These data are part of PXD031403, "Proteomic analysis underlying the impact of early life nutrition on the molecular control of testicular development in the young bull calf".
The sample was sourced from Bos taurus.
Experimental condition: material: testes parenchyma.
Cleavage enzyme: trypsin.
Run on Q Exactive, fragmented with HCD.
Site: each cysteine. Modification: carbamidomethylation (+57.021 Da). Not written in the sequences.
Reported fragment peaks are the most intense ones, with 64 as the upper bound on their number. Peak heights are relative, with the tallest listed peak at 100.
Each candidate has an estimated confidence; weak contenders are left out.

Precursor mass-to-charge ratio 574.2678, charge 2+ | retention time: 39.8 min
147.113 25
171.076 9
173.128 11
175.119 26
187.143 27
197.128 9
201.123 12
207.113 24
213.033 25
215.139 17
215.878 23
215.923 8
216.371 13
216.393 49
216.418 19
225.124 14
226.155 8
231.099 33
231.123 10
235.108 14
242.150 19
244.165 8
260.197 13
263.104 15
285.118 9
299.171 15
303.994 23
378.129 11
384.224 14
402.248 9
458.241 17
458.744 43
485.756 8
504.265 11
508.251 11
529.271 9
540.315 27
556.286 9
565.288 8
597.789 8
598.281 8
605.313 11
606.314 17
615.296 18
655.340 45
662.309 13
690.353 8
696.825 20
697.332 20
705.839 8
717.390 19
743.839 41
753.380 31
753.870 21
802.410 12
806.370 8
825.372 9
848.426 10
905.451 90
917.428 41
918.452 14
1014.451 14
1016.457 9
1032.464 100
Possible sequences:
1. KPASGVDFDDP: 0.99
Modifications: none
Molecular formula: C50H74N12O19
Theoretical neutral mass: 1146.5193 Da
Precursor mass error: +1.5 ppm
Matched intensity: 24%
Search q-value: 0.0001
Protein match: PAXX non-homologous end joining factor (PAXX, A0A3Q1NLG8)
Protein positions: 205-215
Protein's organism: Bos taurus
Order not shown by the fragments: K1-P2, A3-S4, G5-V6
Peaks accounted for: b2 at 226.155 | y2 at 231.099 | int DFD at 378.129 | b4 at 384.224 | b6 at 540.315 | b7 at 655.340 | b8 at 802.410 | b9 at 917.428 | b10-H2O at 1014.451 | b10 at 1032.464